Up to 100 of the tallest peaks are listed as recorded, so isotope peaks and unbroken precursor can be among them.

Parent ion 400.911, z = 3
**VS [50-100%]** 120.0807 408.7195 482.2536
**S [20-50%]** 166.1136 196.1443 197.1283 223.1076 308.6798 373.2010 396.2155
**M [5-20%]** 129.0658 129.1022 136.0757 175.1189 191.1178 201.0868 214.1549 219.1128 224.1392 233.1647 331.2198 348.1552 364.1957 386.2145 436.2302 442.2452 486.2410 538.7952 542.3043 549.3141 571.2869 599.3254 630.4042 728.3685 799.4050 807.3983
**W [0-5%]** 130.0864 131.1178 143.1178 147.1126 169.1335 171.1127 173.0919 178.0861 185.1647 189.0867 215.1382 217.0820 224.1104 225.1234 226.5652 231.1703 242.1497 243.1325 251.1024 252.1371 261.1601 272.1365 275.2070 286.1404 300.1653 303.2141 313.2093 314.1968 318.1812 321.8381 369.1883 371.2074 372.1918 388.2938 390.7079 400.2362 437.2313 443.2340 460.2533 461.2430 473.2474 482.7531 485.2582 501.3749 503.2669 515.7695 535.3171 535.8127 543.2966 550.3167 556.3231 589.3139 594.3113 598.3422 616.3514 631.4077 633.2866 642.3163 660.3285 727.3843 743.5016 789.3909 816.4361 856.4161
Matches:
1) IQSEIELLKK (probable, 90%)
Share of listed intensity explained: 6% | Backbone bonds with an ion: 6 of 9 | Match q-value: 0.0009 | Protein match: Rad50/SbcC-type AAA domain-containing protein (Ferpe_1483, H9UDF9) | Position in protein: 202-211 | Species: Fervidobacterium pennivorans | Neutral mass: 1199.711 Da | Residues the ladder does not order: I1-Q2, S3-E4, I5-E6
Interpreted peaks: 147.11: y1, 275.21: y2, 388.29: y3, 501.37: y4, 743.50: y6, 242.15: b2, 129.10: y1-18, 130.09: y1-17, 535.32: y9-18^2, 535.81: y9-17^2, 224.14: b2-18, 225.12: b2-17, 214.15: a2

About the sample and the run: Organism(s): Fervidobacterium pennivorans DSM 9078. The sample: strain: DSM 9078; genome: CP003260. The proteins underwent trypsin digestion. Spectra from Orbitrap Exploris 480.